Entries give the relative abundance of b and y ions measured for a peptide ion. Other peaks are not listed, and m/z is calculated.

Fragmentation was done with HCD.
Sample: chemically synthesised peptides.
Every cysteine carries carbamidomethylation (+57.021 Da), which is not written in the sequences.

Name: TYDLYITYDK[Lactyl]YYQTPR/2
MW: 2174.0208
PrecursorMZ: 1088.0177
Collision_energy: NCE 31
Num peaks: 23
175.119 34 y1
265.118 18 b2
272.172 76 y2
373.219 20 y3
380.145 100 b3
493.229 19 b4
501.278 24 y4
653.309 4 y9++
656.293 32 b5
664.341 34 y5
703.833 4 y10++
756.351 9 b11++
769.377 3 b6
841.907 3 y12++
901.912 7 b13++
952.435 1 b14++
1027.521 29 y7
1142.548 35 y8
1305.611 39 y9
1406.659 73 y10
1519.743 55 y11
1682.806 20 y12
1795.890 2 y13

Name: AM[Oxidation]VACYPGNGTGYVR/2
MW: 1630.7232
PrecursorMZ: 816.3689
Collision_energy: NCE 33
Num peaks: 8
175.119 14 y1
219.080 42 b2
318.148 29 b3
389.185 9 b4
652.341 4 y6
823.406 4 y8
920.458 100 y9
1083.522 33 y10

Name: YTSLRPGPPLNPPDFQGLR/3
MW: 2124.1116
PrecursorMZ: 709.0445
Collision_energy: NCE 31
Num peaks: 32
175.119 100 y1
265.118 17 b2
288.203 16 y2
311.171 4 b5++
345.224 12 y3
368.193 3 y6++
388.208 10 b7++
416.719 38 y7++
436.735 37 b8++
465.246 83 y8++
485.261 21 b9++
541.803 13 b10++
620.352 17 y5
621.336 23 b5
675.862 6 y12++
704.373 11 y13++
718.388 8 b6
735.378 9 y6
775.410 12 b7
832.431 59 y7
872.462 6 b8
919.465 10 b17++
929.484 73 y8
931.008 35 y17++
969.515 2 b9
981.531 4 y18++
1043.527 16 y9
1082.599 29 b10
1196.642 18 b11
1253.664 5 y11
1293.695 5 b12
1390.748 1 b13

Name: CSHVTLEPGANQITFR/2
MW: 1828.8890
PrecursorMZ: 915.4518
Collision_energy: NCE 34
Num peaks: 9
175.119 30 y1
385.129 52 b3
484.197 24 b4
585.245 11 b5
827.372 8 b7
1003.532 100 y9
1245.659 29 y11
1346.706 66 y12
1445.775 18 y13

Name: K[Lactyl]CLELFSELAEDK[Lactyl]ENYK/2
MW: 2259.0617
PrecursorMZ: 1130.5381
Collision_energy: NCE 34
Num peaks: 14
147.113 28 y1
310.176 50 y2
424.219 51 y3
553.262 52 y4
753.378 93 y5
868.405 69 y6
997.447 63 y7
1068.484 75 y8
1181.568 60 y9
1310.611 36 y10
1397.643 100 y11
1544.712 95 y12
1657.796 40 y13
1786.838 18 y14